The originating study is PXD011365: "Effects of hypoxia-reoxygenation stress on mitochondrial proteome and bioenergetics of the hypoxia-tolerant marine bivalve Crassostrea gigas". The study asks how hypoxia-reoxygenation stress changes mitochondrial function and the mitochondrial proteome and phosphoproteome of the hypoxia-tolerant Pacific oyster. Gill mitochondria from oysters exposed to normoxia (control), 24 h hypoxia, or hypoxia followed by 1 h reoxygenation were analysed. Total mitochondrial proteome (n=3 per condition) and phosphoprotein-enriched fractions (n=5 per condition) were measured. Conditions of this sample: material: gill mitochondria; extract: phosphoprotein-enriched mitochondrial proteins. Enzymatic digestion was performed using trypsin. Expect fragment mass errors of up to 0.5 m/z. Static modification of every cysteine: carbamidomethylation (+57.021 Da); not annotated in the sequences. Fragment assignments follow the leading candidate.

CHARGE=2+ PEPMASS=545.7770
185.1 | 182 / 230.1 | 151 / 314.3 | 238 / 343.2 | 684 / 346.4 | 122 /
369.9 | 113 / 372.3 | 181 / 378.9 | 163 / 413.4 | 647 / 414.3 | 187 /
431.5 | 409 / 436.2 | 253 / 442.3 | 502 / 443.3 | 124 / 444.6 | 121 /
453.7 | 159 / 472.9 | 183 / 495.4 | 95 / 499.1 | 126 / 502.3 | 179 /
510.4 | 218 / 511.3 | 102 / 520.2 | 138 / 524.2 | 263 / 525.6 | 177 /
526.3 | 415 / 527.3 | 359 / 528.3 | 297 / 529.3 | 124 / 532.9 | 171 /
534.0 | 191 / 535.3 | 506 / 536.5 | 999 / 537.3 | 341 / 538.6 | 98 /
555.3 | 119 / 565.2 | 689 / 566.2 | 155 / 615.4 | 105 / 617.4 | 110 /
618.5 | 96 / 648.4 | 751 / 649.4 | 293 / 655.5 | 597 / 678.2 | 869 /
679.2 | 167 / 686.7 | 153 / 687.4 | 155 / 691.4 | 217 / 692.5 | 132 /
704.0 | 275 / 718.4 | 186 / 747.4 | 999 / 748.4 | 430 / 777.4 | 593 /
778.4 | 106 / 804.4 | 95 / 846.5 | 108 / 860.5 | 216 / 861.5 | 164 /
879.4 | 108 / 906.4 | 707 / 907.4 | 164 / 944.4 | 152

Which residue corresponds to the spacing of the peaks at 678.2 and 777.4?
The difference is 99.2, which corresponds to valine (V), residue mass 99.1.

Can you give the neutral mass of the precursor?
The calculation (m/z − 1.00728) × 2 returns 1089.539 Da.

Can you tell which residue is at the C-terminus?
It is lysine (K).

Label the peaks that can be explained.
* 185.1 = b2
* 314.3 = b3
* 413.4 = b4
* 414.3 = b4 isotope
* 436.2 = y3
* 510.4 = y8²⁺
* 526.3 = b5
* 536.5 = prec-H2O²⁺
* 565.2 = y4
* 566.2 = y4 isotope
* 655.5 = b6
* 678.2 = y5
* 679.2 = y5 isotope
* 777.4 = y6
* 778.4 = y6 isotope
* 906.4 = y7
* 907.4 = y7 isotope
* 944.4 = b8

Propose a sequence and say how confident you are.
ALEVLEECK
Match confidence: 0.99

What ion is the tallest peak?
That peak, m/z 536.5, is prec-H2O²⁺: the whole peptide after loss of water.

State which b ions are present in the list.
b2, b3, b4, b5, b6 and b8.

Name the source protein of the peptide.
T-complex protein 1 subunit zeta (CGI_10004395, K1PXN5), residues 130 to 138 (other genes whose proteins hold it: 1).

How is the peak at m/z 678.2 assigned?
Ion: y5. m/z: 678.2. Corresponds to the last 5 residues (LEECK), charge 1+.